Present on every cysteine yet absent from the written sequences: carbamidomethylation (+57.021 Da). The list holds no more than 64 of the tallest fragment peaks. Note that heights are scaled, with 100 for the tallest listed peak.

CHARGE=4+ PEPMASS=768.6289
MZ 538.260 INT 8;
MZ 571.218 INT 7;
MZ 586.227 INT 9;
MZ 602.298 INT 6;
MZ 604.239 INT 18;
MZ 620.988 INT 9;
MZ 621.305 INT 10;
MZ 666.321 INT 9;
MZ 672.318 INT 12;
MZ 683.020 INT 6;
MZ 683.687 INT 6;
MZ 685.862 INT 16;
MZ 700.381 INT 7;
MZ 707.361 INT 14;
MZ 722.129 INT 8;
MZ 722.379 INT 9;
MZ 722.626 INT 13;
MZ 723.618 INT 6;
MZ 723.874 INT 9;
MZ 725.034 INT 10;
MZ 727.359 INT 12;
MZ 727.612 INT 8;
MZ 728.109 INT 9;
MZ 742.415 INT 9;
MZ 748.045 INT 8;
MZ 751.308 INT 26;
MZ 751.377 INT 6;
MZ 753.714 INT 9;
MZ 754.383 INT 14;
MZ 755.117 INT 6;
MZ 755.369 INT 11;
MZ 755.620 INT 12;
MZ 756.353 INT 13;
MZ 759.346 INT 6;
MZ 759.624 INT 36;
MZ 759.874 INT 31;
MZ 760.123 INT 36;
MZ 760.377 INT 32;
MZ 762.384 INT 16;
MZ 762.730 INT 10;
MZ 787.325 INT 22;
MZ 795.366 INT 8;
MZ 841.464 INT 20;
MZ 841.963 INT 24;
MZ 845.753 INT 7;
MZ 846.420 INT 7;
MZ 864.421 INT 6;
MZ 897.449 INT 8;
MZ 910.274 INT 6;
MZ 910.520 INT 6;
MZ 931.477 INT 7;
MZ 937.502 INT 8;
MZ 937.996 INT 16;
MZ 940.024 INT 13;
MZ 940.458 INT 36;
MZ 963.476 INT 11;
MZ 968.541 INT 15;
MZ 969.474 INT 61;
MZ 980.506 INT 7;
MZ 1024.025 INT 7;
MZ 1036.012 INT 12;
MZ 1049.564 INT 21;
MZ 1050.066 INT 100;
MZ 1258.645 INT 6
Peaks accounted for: 538.260 (y(4)), 666.321 (y(5)), 795.366 (y(6)), 864.421 (y(14)²⁺), 620.988 (b(16)³⁺), 980.506 (b(17)²⁺), 1024.025 (b(18)²⁺), 683.020 (b(18)³⁺), 897.449 (b(23)³⁺), 940.458 (b(24)³⁺), 969.474 (b(25)³⁺)
Putative IDs:
1) IIAMKEALETDELM[Oxidation]QKVSTEEQRESF 75%
2) IIAM[Oxidation]KEALETDELMQKVSTEEQRESF 15%
Protein match: Uncharacterized protein (CHLRE_10g439900v5, A0A2K3DAF7)
Residues: 765-790
Organism: Chlamydomonas reinhardtii
Measured neutral mass: 3070.486 Da

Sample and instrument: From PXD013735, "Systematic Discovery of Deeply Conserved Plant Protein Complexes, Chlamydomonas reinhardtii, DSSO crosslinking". This one is from Chlamydomonas reinhardtii. Recorded for this sample: run type: fraction series; strain: UTEX 90; material: whole-cell native extract; treatment: DSSO crosslinking (0.5 mM, 1 hour); extract: size exclusion chromatography fraction of native extract; fraction: SEC fraction 15. Protease used: chymotrypsin. Spectra were recorded on Orbitrap Fusion Lumos using CID fragmentation.